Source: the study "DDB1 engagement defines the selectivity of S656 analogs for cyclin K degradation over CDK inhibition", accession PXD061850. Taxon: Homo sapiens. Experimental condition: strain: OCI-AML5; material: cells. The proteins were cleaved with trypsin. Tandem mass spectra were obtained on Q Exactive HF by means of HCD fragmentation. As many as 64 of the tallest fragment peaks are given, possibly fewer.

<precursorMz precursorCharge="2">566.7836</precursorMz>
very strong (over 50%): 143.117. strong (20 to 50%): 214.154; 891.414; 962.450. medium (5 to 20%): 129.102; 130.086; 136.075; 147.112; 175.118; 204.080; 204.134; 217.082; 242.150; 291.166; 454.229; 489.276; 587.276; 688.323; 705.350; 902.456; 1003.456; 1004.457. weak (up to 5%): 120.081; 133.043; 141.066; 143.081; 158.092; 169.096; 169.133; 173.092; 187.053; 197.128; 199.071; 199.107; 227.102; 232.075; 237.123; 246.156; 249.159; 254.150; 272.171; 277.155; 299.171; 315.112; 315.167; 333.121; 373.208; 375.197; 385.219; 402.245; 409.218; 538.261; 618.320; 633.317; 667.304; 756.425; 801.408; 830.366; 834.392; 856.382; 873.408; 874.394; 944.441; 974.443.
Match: (cam)-LAGESESNLR, 0.75 / another sequence or form, 0.25
Assignments:
m/z 143.117: a1
m/z 891.414: y8
m/z 962.450: y9
m/z 214.154: a2
m/z 705.350: y6
m/z 175.118: y1
m/z 489.276: y4
m/z 242.150: b2
m/z 688.323: y6-NH3
m/z 217.082: internal-ES
m/z 158.092: y1-NH3
m/z 618.320: y5
m/z 944.441: y9-H2O
m/z 873.408: y8-H2O
m/z 834.392: y7
m/z 299.171: b3
m/z 385.219: y3-NH3
m/z 199.071: internal-ES-H2O
m/z 402.245: y3
m/z 315.167: internal-SNL
m/z 874.394: y8-NH3